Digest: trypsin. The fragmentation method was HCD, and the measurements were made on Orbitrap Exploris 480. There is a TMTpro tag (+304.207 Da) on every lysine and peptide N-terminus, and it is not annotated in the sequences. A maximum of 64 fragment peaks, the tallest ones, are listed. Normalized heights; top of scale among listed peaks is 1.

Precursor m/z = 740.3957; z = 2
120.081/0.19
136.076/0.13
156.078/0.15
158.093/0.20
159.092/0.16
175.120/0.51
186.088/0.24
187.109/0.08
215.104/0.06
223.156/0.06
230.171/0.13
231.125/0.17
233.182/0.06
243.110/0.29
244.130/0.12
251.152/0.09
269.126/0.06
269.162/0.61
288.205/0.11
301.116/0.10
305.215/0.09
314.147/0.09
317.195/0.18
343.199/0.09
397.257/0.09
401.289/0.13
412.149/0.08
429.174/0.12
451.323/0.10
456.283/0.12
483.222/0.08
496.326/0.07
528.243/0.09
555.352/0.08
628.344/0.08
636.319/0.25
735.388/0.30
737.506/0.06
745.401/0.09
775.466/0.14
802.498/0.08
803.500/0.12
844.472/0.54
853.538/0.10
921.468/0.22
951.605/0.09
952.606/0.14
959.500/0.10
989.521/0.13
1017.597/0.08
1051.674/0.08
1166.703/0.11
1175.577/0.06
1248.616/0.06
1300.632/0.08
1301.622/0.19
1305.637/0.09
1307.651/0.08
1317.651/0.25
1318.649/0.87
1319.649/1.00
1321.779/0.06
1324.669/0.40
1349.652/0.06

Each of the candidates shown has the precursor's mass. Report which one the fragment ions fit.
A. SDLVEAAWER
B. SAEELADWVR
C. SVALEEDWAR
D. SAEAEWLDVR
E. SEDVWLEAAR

Option E: SEDVWLEAAR. Tally of matched b and y ions: 1 for A, 1 for B, 1 for C, 1 for D and 8 for E.

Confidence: 0.99
What each peak is: 175.120 = y1, 317.195 = y3, 745.401 = y6, 844.472 = y7, 959.500 = y8, 636.319 = b3, 735.388 = b4, 921.468 = b5, 158.093 = y1-NH3, 159.092 = imm(W), 305.215 = whole tag